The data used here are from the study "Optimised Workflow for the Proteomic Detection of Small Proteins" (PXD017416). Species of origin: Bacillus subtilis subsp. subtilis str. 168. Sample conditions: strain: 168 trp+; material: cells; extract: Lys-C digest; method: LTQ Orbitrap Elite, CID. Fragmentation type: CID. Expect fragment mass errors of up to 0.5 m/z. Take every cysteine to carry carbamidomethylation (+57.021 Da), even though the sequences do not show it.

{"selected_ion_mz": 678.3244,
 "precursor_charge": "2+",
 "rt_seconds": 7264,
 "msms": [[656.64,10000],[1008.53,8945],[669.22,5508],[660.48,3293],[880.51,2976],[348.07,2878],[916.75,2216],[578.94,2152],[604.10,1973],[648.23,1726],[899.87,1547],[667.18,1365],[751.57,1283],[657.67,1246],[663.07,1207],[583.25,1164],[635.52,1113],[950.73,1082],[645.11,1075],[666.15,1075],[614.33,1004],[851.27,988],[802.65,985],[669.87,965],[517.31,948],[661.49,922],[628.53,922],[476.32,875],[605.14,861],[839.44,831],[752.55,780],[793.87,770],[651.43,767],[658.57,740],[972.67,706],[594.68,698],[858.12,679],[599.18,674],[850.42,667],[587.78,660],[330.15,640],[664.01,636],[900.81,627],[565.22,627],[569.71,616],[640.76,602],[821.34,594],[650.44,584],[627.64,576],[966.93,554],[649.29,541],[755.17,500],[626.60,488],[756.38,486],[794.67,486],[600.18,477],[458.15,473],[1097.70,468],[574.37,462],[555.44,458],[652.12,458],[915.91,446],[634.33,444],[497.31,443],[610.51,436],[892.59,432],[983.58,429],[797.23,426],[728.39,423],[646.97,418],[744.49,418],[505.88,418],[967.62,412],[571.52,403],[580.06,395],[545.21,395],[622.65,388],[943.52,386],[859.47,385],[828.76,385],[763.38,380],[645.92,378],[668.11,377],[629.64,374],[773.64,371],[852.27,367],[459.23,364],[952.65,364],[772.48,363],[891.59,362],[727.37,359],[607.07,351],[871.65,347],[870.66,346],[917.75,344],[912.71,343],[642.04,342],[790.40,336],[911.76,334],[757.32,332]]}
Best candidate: (+43.01)-FGRLSFEQPTM
Confidence: more likely than not
Labelled peaks: 348.07 (y3); 476.32 (y4); 839.44 (y7); 583.25 (y10++); 517.31 (b4); 751.57 (b6); 880.51 (b7); 1008.53 (b8); 821.34 (y7-H2O); 604.10 (b10++ or b5); 669.22 (prec-H2O++)